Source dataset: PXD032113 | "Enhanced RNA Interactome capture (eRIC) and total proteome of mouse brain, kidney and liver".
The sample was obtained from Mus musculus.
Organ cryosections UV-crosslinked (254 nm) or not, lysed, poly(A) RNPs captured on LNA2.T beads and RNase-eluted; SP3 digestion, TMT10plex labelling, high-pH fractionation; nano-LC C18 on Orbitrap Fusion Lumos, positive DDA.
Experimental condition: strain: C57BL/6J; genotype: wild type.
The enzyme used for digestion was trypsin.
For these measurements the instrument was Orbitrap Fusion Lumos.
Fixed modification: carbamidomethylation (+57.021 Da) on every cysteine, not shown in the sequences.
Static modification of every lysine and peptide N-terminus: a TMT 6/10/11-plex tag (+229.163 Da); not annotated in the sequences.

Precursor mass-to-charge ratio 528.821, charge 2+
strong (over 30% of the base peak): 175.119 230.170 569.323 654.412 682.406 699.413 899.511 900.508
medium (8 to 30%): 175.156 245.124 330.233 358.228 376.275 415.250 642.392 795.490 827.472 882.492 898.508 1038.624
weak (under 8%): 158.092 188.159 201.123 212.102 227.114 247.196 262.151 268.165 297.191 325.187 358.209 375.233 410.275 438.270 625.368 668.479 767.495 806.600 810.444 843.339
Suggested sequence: QGPGLLSR
Probability correct: 99%
Molecular formula: C43[13C]4H82N13[15N]O13
Cleavages seen: 6 of 7
Protein match: Sorting nexin-7 (Snx7, Q9CY18)
Residues: 157-164
Protein's organism: Mus musculus
Observed mass: 1055.627 Da
Peak annotations:
  158.09 y(1)-NH3
  175.12 y(1)
  201.12 LS internal
  212.10 GPG internal
  230.17 cleaved tag
  245.12 y(2)-NH3
  262.15 y(2)
  268.17 PGL internal
  325.19 GPGL internal
  330.23 a(1)
  358.21 y(3)-NH3
  358.23 b(1)
  375.23 y(3)
  415.25 b(2)
  569.32 b(4)
  625.37 y(6)-NH3
  642.39 y(6)
  654.41 a(5)
  682.41 b(5)
  699.41 y(7)
  767.50 a(6)
  795.49 b(6)